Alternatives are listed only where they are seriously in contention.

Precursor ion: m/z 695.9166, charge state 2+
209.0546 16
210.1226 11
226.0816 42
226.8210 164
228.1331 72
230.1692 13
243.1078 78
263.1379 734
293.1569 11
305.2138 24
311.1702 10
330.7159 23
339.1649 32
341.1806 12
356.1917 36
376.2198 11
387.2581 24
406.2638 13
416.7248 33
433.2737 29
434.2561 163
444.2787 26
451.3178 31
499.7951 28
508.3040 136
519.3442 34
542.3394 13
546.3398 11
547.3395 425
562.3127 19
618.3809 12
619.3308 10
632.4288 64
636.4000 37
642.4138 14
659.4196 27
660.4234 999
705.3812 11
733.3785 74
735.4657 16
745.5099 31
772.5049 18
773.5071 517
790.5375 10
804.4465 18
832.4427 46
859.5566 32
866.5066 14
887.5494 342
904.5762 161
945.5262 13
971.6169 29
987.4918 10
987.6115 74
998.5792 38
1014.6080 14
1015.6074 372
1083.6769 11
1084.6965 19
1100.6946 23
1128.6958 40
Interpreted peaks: {"660.4234": "b3", "263.1379": "y2", "773.5071": "b4", "547.3395": "b2", "1015.6074": "b6", "887.5494": "b5", "434.2561": "b1", "243.1078": "internal NQ", "987.6115": "a6", "228.1331": "internal LN", "632.4288": "a3", "1128.6958": "b7", "998.5792": "b6-NH3", "356.1917": "internal LNQ", "519.3442": "a2", "859.5566": "a5", "745.5099": "a4", "305.2138": "whole tag", "1100.6946": "a7", "642.4138": "b3-H2O", "406.2638": "a1", "376.2198": "y3"}
Proposed peptide: (tmtpro)-ELLLNQIPF 99%
Mods: a TMTpro tag on the N-terminus | Formula: C60[13C]7H108N12[15N]2O17 | Calculated monoisotopic mass: 1389.8192 Da | Error: -0.4 ppm | Explained intensity: 77% | From protein: ADP-heptose synthase (rfaE, Q6MPW9) | Location: 15-23 | Observed mass: 1389.819 Da

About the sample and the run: Digested with trypsin. Run on Orbitrap Fusion Lumos.